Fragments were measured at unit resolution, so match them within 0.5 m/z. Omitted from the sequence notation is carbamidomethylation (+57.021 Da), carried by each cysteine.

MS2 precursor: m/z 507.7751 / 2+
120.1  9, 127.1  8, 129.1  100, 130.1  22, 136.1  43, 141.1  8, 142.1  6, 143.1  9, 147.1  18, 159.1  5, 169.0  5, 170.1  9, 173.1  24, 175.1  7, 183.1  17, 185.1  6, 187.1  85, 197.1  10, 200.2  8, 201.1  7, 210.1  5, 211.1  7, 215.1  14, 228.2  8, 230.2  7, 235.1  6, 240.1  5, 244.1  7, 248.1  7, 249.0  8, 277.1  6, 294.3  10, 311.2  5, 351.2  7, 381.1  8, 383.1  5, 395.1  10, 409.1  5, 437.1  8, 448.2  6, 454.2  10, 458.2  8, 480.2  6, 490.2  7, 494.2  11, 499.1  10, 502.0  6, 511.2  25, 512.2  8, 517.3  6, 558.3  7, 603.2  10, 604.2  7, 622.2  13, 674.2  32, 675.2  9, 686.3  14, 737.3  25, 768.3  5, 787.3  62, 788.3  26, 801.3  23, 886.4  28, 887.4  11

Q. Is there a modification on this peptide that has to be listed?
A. None to report.

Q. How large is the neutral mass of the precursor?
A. The value is 1013.536 Da, the product of (m/z − 1.00728) and 2.

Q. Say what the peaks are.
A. F immonium = 120.1; y1-H2O = 129.1; Y immonium = 136.1; y1 = 147.1; a2 = 200.2; b2-H2O = 210.1; b2-NH3 = 211.1; b2 = 228.2; y2-NH3 = 277.1; y2 = 294.3; y3-NH3 = 437.1; y3 = 454.2; y4-NH3 = 494.2; y4 = 511.2; y4 M+1 = 512.2; y5 = 674.2; y5 M+1 = 675.2; y6 = 787.3; y6 M+1 = 788.3; y7 = 886.4; y7 M+1 = 887.4

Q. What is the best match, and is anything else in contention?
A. KVLYGCFK (high)

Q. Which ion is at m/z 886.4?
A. Peak at m/z 886.4, assigned y7: the last 7 residues (VLYGCFK), charge 1+.

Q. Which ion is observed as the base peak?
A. Peak at m/z 129.1, assigned y1-H2O: the last residue (K), charge 1+ after loss of water.

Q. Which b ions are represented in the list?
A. b2.